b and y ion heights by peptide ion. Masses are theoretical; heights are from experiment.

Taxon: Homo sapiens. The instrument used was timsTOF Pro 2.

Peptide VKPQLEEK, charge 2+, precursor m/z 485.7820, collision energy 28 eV
228.171 ... 9 <b2>
276.155 ... 8 <y2>
405.198 ... 12 <y3>
453.282 ... 9 <b4>
518.282 ... 11 <y4>
646.341 ... 15 <y5>
695.409 ... 8 <b6>
743.393 ... 100 <y6>
871.488 ... 11 <y7>

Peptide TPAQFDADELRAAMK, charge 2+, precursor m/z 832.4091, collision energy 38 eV
278.153 ... 93 <y2>
349.190 ... 48 <y3>
398.203 ... 100 <b4>
545.272 ... 41 <b5>
660.299 ... 59 <b6>
689.413 ... 54 <y6>
818.455 ... 77 <y7>
846.363 ... 49 <b8>
933.482 ... 57 <y8>
975.405 ... 56 <b9>
1004.519 ... 26 <y9>
1088.490 ... 15 <b10>
1119.546 ... 25 <y10>
1266.615 ... 48 <y11>
1386.665 ... 11 <b13>
1394.673 ... 28 <y12>
1465.710 ... 13 <y13>

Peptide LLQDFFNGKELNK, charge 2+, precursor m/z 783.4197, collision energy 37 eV
261.156 ... 53 <y2>
355.234 ... 23 <b3>
503.282 ... 41 <y4>
617.329 ... 23 <b5>
631.377 ... 66 <y5>
688.399 ... 70 <y6>
802.442 ... 100 <y7>
878.441 ... 9 <b7>
935.462 ... 21 <b8>
949.510 ... 57 <y8>
1063.557 ... 40 <b9>
1096.579 ... 60 <y9>
1211.605 ... 26 <y10>
1305.684 ... 19 <b11>
1339.664 ... 23 <y11>
1419.727 ... 9 <b12>
1452.748 ... 12 <y12>

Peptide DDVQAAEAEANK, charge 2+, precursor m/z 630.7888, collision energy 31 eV
231.061 ... 34 <b2>
261.156 ... 25 <y2>
330.130 ... 32 <b3>
332.193 ... 40 <y3>
458.188 ... 23 <b4>
461.235 ... 27 <y4>
529.225 ... 24 <b5>
532.273 ... 54 <y5>
600.262 ... 20 <b6>
661.315 ... 26 <y6>
729.305 ... 41 <b7>
732.352 ... 70 <y7>
800.342 ... 9 <b8>
803.389 ... 100 <y8>
929.385 ... 20 <b9>
931.448 ... 69 <y9>
1030.516 ... 22 <y10>

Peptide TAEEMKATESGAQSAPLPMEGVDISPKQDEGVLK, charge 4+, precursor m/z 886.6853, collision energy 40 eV
302.135 ... 59 <b3>
416.287 ... 38 <y4>
431.177 ... 52 <b4>
496.224 ... 73 <b9^2>
539.740 ... 73 <b10^2>
545.329 ... 48 <y5>
562.218 ... 58 <b5>
568.250 ... 65 <b11^2>
603.769 ... 87 <b12^2>
667.798 ... 56 <b13^2>
690.313 ... 58 <b6>
711.314 ... 77 <b14^2>
742.901 ... 35 <y14^2>
746.833 ... 64 <b15^2>
761.350 ... 30 <b7>
788.415 ... 49 <y7>
795.359 ... 39 <b16^2>
921.469 ... 48 <y17^2>
978.011 ... 67 <y18^2>
991.440 ... 8 <b9>
1026.538 ... 100 <y19^2>
1062.056 ... 17 <y20^2>
1078.472 ... 35 <b10>
1100.595 ... 8 <y10>
1105.572 ... 31 <y21^2>
1169.602 ... 52 <y22^2>
1206.531 ... 37 <b12>
1213.679 ... 36 <y11>
1328.706 ... 27 <y12>
1421.621 ... 30 <b14>
1492.658 ... 8 <b15>